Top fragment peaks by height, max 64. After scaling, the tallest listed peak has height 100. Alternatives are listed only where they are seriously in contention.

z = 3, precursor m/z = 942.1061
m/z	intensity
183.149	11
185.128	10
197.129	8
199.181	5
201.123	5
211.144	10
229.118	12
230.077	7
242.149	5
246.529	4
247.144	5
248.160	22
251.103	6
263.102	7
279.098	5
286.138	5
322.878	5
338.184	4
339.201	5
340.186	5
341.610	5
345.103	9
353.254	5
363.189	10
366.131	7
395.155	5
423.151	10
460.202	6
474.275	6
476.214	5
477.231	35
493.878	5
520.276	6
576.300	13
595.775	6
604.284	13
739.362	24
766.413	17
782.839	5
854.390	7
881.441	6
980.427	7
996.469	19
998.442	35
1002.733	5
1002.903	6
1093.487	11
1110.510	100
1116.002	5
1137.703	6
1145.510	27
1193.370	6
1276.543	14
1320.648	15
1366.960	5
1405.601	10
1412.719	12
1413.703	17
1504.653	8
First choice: KLYDFVDDNPLVEMFGSDYVNDTK (99%)
PTMs: none; Calculated mass: 2823.2949 Da; Precursor mass error: +0.5 ppm; Explained intensity: 78%; Organism: Chlorobaculum tepidum; Neutral mass: 2823.296 Da
Labelled peaks:
  248.160 y2
  363.189 y3
  477.231 y4
  576.300 y5
  739.362 y6
  854.390 y7
  998.442 y9
  1145.510 y10
  1276.543 y11
  1405.601 y12
  1504.653 y13
  520.276 b4
  766.413 b6
  881.441 b7
  996.469 b8
  1110.510 b9
  604.284 b10++
  1320.648 b11
  460.202 y4-NH3
  980.427 y9-H2O
  1093.487 b9-NH3
  595.775 b10-NH3++
  1116.002 b19-H2O++
  183.149 int PL-CO
  201.123 int VE-CO
  211.144 int PL
  229.118 int VE
  230.077 int DN
  247.144 int FV
  251.103 int YD-CO
  263.102 int DF
  279.098 int YD
  345.103 int DDN
  366.131 int SDY
  423.151 int GSDY

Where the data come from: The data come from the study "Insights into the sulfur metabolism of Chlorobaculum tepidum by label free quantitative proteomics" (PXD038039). The sample was obtained from Chlorobaculum tepidum TLS. Experimental condition: material: whole cell lysate; time: 40 hours post incubation. The protein sample was treated with trypsin for digestion. The fragments were produced by HCD.